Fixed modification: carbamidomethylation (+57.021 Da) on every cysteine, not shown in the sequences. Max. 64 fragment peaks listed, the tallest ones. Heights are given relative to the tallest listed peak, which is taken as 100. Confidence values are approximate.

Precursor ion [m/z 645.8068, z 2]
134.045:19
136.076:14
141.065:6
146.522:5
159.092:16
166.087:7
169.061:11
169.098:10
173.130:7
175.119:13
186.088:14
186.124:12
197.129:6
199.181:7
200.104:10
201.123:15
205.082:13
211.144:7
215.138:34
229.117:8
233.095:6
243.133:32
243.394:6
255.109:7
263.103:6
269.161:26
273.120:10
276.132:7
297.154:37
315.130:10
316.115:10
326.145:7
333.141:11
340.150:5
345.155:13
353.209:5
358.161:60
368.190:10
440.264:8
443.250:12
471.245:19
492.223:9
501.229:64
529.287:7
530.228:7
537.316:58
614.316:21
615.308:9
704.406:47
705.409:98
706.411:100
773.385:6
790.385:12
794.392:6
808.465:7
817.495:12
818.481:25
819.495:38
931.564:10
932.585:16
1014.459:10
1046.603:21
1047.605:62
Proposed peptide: GQSAWFLPAQAD, 99%
Modified residues: none
Chemical formula: C59H83N15O18
Precursor mass error: -3.9 ppm
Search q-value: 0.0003
Observed mass: 1289.599 Da
Fragment annotation:
mz,ion
134.045,y1
205.082,y2
333.141,y3
501.229,y5
614.316,y6
186.088,b2
273.120,b3
530.228,b5
790.385,b7
315.130,y3-18
316.115,y3-17
169.061,b2-17
255.109,b3-18
326.145,b4-18
159.092,immonium W

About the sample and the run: Material from Cricetulus griseus was analysed. Experimental condition: strain: CHO-K1 (monoclonal antibody producing); material: cells; medium: SFM-II; treatment: temperature shift to 31 °C. The protein sample was treated with trypsin for digestion. Note that the data were acquired on Orbitrap Eclipse with HCD fragmentation.